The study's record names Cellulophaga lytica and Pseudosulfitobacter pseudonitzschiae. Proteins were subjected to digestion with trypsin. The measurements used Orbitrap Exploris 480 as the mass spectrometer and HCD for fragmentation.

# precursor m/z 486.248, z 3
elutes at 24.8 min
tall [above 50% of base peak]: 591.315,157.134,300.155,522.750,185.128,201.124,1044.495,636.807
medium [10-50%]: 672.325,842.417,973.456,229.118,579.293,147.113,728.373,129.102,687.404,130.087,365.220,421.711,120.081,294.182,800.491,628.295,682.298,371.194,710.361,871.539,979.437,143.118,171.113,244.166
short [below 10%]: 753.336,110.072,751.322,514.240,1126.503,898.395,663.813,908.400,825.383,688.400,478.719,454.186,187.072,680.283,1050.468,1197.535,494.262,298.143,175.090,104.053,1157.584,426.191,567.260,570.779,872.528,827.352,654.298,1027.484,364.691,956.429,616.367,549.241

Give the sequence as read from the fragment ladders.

Neutral precursor mass: 1455.722 Da, from m/z 486.248 at charge 3+.

Starting from water plus a proton (19.018), the y series reads from the C-terminus:
y1 147.113: +128.095 = K
y2 294.182: +147.069 = F
y3 365.220: +71.038 = A
y4 494.262: +129.042 = E
y5 591.315: +97.053 = P
y6 728.373: +137.058 = H
y7 842.417: +114.044 = N
y8 973.456: +131.039 = M
y9 1044.495: +71.039 = A
y10 1157.584: +113.089 = L/I
MH+ minus the last y ion: 299.15 = a gap (could be L/I + W, in either order)

b ions in order from the N-terminus, measured from a proton (1.007):
b2 185.128: +184.121 = a gap (could be A + L/I, in either order)
b3 300.155: +115.027 = D

Together the steps give {184.121}DLAMNHPEAFK, with each open stretch written as its mass. Mass does not tell L from I, so L stands for either.

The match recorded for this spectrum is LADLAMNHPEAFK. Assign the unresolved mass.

184.121 Da is LA, whose residues add up to 184.121.
Whole peptide: calculated 1455.718 Da, measured 1455.722.

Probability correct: 99%
Matched peaks:
104.053 → M immonium
110.072 → H immonium
120.081 → F immonium
129.102 → y1-H2O
130.087 → y1-NH3
147.113 → y1
157.134 → a2
185.128 → b2
187.072 → int AD
201.124 → int DL-CO
229.118 → int DL
294.182 → y2
298.143 → int PEA
300.155 → b3
364.691 → y6++
365.220 → y3
371.194 → int ADLA
421.711 → y7++
454.186 → int AMNH
478.719 → y8-NH3++
494.262 → y4
514.240 → y9-NH3++
522.750 → y9++
570.779 → y10-NH3++
579.293 → y10++
591.315 → y5
628.295 → y11-NH3++
636.807 → y11++
663.813 → y12-NH3++
672.325 → y12++
710.361 → y6-H2O
728.373 → y6
825.383 → y7-NH3
842.417 → y7
956.429 → y8-NH3
973.456 → y8
1044.495 → y9
1157.584 → y10